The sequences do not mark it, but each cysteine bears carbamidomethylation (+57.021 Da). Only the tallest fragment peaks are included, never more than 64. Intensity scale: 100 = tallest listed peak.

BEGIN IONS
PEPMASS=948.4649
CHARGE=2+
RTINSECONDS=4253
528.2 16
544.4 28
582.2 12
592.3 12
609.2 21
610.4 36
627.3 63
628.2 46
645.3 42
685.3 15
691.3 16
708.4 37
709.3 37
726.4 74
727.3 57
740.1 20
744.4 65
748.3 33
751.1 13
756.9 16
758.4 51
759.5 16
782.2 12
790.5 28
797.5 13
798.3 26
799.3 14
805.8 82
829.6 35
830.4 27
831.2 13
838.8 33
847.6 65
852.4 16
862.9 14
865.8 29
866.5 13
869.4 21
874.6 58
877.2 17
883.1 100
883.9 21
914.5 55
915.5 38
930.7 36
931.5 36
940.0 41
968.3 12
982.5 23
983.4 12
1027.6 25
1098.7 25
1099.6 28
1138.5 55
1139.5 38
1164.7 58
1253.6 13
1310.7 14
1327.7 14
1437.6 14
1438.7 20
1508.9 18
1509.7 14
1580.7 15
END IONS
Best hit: NGDPADDLALRGGGQAANAL (firm)
Formula: C77H126N26O30
Precursor mass error: +1.0 ppm
Backbone bonds with an ion: 12 of 19
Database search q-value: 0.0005
From protein: IgGFc-binding protein (FCGBP, Q9Y6R7)
Labelled peaks: 758.4 [y9]; 914.5 [y10 +R]; 1027.6 [y11 +L]; 1098.7 [y12 +A]; 756.9 [y16++]; 805.8 [y17++ +P]; 862.9 [y18++ +D]; 685.3 [b7]; 798.3 [b8 +L]; 869.4 [b9 +A]; 982.5 [b10 +L]; 1138.5 [b11 +R]; 1437.6 [b15]; 790.5 [b17++ +AA]; 847.6 [b18++ +N]; 883.1 [b19++ +A]; 852.4 [b9-NH3]; 759.5 [y9 13C]; 799.3 [b8 13C]; 915.5 [y10 13C]; 983.4 [b10 13C]; 1139.5 [b11 13C]

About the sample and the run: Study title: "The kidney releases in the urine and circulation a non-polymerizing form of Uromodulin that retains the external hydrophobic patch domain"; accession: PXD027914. The sample material stems from Homo sapiens. Sample details: method: Orbitrap Fusion Lumos, chymotrypsin digest, CID. Digestion was done with chymotrypsin. Fragmentation mode: CID. The fragment scans are low resolution (about ±0.5 m/z).